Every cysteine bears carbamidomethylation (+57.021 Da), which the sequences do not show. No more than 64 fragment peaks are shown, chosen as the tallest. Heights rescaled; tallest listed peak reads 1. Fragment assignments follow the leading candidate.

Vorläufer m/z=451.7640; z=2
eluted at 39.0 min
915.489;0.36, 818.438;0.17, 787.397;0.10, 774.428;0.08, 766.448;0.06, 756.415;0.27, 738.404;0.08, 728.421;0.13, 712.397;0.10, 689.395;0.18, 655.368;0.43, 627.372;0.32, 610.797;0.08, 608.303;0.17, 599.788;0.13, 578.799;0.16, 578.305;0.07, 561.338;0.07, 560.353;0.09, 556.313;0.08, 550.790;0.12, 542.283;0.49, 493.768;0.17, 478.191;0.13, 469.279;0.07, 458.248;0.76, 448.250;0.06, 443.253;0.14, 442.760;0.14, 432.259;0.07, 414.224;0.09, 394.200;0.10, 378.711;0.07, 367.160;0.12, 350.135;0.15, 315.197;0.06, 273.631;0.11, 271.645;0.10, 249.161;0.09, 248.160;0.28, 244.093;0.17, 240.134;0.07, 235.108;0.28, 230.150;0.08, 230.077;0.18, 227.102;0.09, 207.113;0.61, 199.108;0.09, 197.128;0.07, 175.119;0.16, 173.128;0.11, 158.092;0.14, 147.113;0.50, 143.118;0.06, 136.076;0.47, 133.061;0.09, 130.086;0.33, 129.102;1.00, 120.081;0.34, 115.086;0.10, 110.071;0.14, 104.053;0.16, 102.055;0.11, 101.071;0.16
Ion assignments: 147.113: y1 +K, 248.160: y2 +T, 414.224: b3 +RWA, 542.283: b4 +Q, 271.645: b4²⁺, 655.368: b5 +L, 756.415: b6 +T, 378.711: b6²⁺, 129.102: y1-H2O, 130.086: y1-NH3, 230.150: y2-H2O, 738.404: b6-H2O, 627.372: a5, 728.421: a6, 442.760: prec-H2O²⁺, 443.253: prec-NH3²⁺, 101.071: imm. Q
Call: RWAQLTK (moderate, 80%); or another sequence or form (very low, 20%)

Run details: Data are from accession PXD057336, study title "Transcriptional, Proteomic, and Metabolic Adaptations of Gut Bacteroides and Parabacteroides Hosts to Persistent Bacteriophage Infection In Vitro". Protease for the digest: trypsin. Mass spectrometer Orbitrap Exploris 480, fragmentation HCD.